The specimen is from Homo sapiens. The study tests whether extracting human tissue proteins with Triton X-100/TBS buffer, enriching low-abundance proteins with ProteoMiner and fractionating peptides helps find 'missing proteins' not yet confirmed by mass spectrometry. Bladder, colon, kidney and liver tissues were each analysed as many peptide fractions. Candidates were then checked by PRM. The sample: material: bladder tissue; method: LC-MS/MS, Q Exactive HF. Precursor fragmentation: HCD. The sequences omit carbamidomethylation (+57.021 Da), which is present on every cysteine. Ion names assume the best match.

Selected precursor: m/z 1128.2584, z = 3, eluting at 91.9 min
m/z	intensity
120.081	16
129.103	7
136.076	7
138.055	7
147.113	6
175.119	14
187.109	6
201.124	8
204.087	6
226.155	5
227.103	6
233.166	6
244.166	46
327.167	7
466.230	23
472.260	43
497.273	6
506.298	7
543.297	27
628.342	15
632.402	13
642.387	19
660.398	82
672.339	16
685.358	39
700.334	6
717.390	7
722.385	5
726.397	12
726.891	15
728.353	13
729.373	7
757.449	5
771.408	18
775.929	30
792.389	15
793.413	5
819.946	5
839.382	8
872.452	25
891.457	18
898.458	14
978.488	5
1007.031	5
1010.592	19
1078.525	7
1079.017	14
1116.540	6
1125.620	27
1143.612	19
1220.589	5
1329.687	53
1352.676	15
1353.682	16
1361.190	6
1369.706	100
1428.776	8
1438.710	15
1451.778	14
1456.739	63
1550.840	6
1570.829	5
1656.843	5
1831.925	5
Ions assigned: y1 at 147.113, y2 at 244.166, y4 at 472.260, y5 at 543.297, y6 at 672.339, y7 at 771.408, y8 at 872.452, y11 at 1143.612, y13 at 1369.706, y13 2+ at 685.358, y14 at 1456.739, y16 at 1656.843, y27 2+ at 1361.190, y1-H2O at 129.103, y2-H2O at 226.155, y13-NH3 at 1352.676, internal VS at 187.109, internal SL at 201.124, internal PE at 227.103, internal PTQ at 327.167, internal PPGVD at 466.230, internal KYTL at 506.298, imm(Y) at 136.076, y13-NH3 M+1 at 1353.682
Interpretation: RKYTLPPGVDPTQVSSSLSPEGTLTVEAPMPK
ID confidence: probable, 90%
Next best: none found
Elemental formula: C149H244N38O49S
Monoisotopic mass: 3381.7490 Da
Precursor mass error: +1.3 ppm
Matched intensity: 49%
Bonds covered: 12 of 31